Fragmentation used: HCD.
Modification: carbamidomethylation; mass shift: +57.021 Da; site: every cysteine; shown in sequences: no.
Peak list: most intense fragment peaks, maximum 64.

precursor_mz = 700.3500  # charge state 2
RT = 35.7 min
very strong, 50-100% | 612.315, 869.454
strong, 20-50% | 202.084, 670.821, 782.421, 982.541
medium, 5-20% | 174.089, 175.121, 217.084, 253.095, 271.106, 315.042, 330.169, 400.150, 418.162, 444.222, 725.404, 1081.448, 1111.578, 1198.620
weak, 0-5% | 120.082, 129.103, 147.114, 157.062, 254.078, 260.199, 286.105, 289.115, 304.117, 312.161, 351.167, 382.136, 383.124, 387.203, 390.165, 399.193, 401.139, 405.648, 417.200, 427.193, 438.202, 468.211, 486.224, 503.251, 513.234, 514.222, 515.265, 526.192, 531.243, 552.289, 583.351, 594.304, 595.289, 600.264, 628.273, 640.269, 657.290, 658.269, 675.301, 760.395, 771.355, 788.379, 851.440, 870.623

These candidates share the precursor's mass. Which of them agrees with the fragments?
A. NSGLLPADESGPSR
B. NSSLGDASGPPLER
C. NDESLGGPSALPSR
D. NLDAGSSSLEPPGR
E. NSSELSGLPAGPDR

The answer is NSSELSGLPAGPDR, option E. Per candidate, the matched b and y ions number 4 for A, 5 for B, 1 for C, 1 for D and 17 for E.

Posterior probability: 99%
Fragment assignments:
  174.09 a2+
  175.12 y1+
  202.08 b2+
  217.08 internal SE
  271.11 b3-H2O+
  286.11 internal SSE-H2O
  289.12 b3+
  304.12 internal SSE
  312.16 internal SEL-H2O
  330.17 internal SEL
  387.20 y3+
  390.17 a4+
  400.15 b4-H2O+
  401.14 b4-NH3+
  417.20 internal SSEL
  418.16 b4+
  427.19 y4-NH3+
  438.20 internal PAGPD
  444.22 y4+
  503.25 a5+
  513.23 b5-H2O+
  514.22 b5-NH3+
  515.27 y5+
  531.24 b5+
  594.30 y6-H2O+
  595.29 y6-NH3+
  600.26 b6-H2O+
  612.32 y6+
  657.29 b7-H2O+
  658.27 b7-NH3+
  675.30 b7+
  725.40 y7+
  760.40 a8+
  771.36 b8-NH3+
  782.42 y8+
  788.38 b8+
  851.44 y9-H2O+
  869.45 y9+
  982.54 y10+
  1111.58 y11+
  1198.62 y12+